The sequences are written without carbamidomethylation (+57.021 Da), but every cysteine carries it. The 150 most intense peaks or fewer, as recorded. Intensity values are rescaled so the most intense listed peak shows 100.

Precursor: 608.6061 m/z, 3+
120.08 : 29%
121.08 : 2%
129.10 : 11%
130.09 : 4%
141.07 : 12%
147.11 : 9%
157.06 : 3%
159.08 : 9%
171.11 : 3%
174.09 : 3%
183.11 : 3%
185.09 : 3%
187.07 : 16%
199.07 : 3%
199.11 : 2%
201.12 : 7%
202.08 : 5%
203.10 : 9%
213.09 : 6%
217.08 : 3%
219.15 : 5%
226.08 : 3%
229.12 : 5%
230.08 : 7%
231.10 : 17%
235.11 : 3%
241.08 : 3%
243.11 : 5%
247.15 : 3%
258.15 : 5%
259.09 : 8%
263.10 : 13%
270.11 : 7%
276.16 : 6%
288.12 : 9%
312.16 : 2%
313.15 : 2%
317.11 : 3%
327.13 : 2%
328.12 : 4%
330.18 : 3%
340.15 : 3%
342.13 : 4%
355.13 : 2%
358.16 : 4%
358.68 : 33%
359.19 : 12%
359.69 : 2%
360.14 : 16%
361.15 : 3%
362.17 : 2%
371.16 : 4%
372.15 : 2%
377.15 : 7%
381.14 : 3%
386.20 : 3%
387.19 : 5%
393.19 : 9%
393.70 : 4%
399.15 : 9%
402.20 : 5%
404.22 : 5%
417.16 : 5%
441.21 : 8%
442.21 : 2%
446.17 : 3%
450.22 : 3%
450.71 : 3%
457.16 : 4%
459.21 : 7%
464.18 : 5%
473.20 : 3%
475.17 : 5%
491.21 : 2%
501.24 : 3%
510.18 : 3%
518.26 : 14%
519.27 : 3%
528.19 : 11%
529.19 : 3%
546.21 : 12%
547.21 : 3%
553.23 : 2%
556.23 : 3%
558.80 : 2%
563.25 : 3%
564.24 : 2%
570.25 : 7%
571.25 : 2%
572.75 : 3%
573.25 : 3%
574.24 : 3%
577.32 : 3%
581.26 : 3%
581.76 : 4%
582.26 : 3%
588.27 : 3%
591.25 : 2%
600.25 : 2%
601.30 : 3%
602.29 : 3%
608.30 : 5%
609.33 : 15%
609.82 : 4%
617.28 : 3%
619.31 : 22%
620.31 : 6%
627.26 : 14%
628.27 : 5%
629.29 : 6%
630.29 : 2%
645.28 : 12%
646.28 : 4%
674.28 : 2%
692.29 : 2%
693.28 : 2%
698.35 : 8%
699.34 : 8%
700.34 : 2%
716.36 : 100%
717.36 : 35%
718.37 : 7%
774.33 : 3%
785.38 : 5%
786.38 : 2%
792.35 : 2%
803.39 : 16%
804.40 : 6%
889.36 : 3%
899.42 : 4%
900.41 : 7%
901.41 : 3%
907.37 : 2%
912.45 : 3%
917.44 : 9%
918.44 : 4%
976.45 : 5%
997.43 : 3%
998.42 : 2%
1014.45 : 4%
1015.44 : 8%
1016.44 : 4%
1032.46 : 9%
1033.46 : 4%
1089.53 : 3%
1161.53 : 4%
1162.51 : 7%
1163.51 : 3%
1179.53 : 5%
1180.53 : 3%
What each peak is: y1 +K 147.11, y2 +E 276.16, y3 +Q 404.22, y4 +N 518.26, y5 +T 619.31, y6 +P 716.36, y6^2 358.68, y7 +S 803.39, y7^2 402.20, y8 +N 917.44, y9 +N(deam) 1032.46, y10 +F 1179.53, b2 +AD 187.07, b3 +T 288.12, b4 +E 417.16, b5 +E 546.21, b6 +V 645.28, b7 +F 792.35, b8 +N(deam) 907.37, y1-H2O 129.10, y1-NH3 130.09, y2-H2O 258.15, y3-H2O 386.20, y3-NH3 387.19, y5-H2O 601.30, y6-H2O 698.35, y7-H2O 785.38, y7-H2O^2 393.19, y8-H2O 899.42, y8-NH3 900.41, y8-H2O^2 450.22, y8-NH3^2 450.71, y9-H2O 1014.45, y9-NH3 1015.44, y10-H2O 1161.53, y10-NH3 1162.51, y10-H2O^2 581.26, y10-NH3^2 581.76, b3-H2O 270.11, b4-H2O 399.15, b5-H2O 528.19, b6-H2O 627.26, b7-H2O 774.33, b8-H2O 889.36, a2 159.08, a6 617.28, internal PT-CO 171.11, internal NS-CO 174.09, internal SP 185.09, internal DT-H2O 199.07, internal PT 199.11, internal EV-CO 201.12, internal NS 202.08, internal TE-CO 203.10, internal TE-H2O 213.09, internal DT 217.08, internal VF-CO 219.15, internal EV 229.12, internal N(deam)N 230.08, internal TE 231.10, internal FN(deam)-CO 235.11, internal EE-H2O 241.08, internal NQ 243.11, internal VF 247.15, internal EE 259.09, internal FN(deam) 263.10, internal PTN 313.15, internal N(deam)NS 317.11, internal EEV-H2O 340.15, internal TEE-H2O 342.13, internal EEV 358.16, internal TEE 360.14, internal VFN(deam) 362.17, internal NQE 372.15, internal FN(deam)N 377.15, internal PTNQ 441.21, internal TEEV 459.21, internal FN(deam)NS 464.18, internal TNQE 473.20, internal DTEE 475.17, internal EVFN(deam) 491.21, internal PTNQE 570.25, immonium F 120.08, immonium F 13C 121.08, y6^2 13C 359.19, y6^2 13C2 359.69, internal TEE 13C 361.15, y7-H2O^2 13C 393.70, y4 13C 519.27, b5-H2O 13C 529.19, b5 13C 547.21, y5 13C 620.31, b6-H2O 13C 628.27, b6 13C 646.28, y6 13C 717.36, y6 13C2 718.37, y7-H2O 13C 786.38, y7 13C 804.40, y8-NH3 13C 901.41, y8 13C 918.44, y9-NH3 13C 1016.44, y9 13C 1033.46, y10-NH3 13C 1163.51, y10 13C 1180.53
Peptide: ADTEEVFN(deam)NSPTNQEK
Assignment confidence: 98%
Close rivals: -
Mods: deamidation on N8
Error: +5.9 ppm
Intensity explained: 83%
Cleavages seen: 14 of 15
Measured neutral mass: 1822.796 Da

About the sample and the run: Sample species: Homo sapiens. enzyme=trypsin. Precursors were fragmented using HCD.